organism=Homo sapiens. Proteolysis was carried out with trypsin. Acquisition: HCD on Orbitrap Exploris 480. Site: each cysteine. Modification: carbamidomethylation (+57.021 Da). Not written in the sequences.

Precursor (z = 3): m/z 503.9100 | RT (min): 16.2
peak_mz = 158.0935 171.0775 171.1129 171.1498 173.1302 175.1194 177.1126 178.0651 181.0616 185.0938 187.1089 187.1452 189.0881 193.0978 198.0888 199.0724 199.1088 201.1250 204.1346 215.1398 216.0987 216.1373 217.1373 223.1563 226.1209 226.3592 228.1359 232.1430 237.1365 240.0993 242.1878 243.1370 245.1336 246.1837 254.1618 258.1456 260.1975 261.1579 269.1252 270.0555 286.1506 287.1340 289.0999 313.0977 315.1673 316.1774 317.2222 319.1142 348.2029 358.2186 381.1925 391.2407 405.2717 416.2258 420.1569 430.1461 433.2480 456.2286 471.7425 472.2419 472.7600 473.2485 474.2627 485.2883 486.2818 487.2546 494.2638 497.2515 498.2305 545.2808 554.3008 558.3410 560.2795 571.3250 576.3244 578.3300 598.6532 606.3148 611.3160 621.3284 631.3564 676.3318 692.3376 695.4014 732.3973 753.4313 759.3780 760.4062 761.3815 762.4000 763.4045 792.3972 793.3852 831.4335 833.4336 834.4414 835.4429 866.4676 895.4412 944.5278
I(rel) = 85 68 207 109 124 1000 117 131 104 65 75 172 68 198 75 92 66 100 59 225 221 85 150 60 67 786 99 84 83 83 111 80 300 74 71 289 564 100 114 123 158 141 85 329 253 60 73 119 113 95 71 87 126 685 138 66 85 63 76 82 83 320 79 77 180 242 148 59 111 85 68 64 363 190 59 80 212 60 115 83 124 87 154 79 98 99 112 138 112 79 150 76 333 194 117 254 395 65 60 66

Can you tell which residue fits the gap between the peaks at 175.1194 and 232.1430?
The residue mass of glycine (G) is 57.0215, which matches the gap of 57.0236.

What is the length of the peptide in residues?
Length: 13 residues.

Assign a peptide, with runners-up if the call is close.
CQNYLAESKPSGR
P(correct): 99%
Runners-up: n/a

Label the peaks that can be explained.
| m/z | ion |
|---|---|
| 158.0935 | y1-17 |
| 175.1194 | y1 |
| 232.1430 | y2 |
| 289.0999 | b2 |
| 316.1774 | y6^2 |
| 416.2258 | y4 |
| 472.7600 | y9^2 |
| 498.2305 | parent-17^3 |
| 545.2808 | y10-18^2 |
| 554.3008 | y10^2 |
| 611.3160 | y11^2 |
| 631.3564 | y6 |
| 760.4062 | y7 |
| 831.4335 | y8 |
| 944.5278 | y9 |